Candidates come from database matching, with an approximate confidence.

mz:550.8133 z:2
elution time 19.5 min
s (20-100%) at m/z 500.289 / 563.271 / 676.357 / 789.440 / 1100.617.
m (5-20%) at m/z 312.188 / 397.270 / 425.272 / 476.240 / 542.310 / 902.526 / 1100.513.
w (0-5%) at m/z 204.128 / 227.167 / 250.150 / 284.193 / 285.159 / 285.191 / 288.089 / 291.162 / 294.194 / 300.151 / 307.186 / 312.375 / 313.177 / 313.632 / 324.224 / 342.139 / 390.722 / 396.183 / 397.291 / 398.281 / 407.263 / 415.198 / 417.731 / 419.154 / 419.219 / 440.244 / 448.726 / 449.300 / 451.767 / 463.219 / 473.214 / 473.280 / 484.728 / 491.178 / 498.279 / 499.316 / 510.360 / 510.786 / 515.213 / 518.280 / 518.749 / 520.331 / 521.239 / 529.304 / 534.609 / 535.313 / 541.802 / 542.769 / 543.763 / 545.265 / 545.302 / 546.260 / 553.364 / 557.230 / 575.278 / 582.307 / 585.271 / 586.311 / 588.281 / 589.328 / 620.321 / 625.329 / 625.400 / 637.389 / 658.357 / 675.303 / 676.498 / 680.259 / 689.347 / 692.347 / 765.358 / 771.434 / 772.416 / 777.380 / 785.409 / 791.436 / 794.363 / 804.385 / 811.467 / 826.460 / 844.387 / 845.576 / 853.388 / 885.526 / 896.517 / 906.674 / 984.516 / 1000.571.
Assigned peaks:
204.128: y2+
284.193: a3+
291.162: y3+
312.188: b3+
324.224: internal PLI
407.263: b4-H2O+
419.219: y4+
425.272: b4+
451.767: y9++
476.240: y5+
500.289: y10++
541.802: parent-H2O++
542.310: parent-NH3++
545.265: y6-H2O+
563.271: y6+
658.357: y7-H2O+
676.357: y7+
771.434: y8-H2O+
772.416: y8-NH3+
789.440: y8+
902.526: y9+
1100.617: parent+
Hits:
  TPLIISGQSGK (99%)
Modified residues: none
Molecular formula: C48H85N13O16
Precursor mass error: -10.6 ppm
Share of listed intensity explained: 69%
Backbone bonds with an ion: 9 of 10
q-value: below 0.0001
Residues the ladder does not order: G10-K11

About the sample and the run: The protease used was trypsin.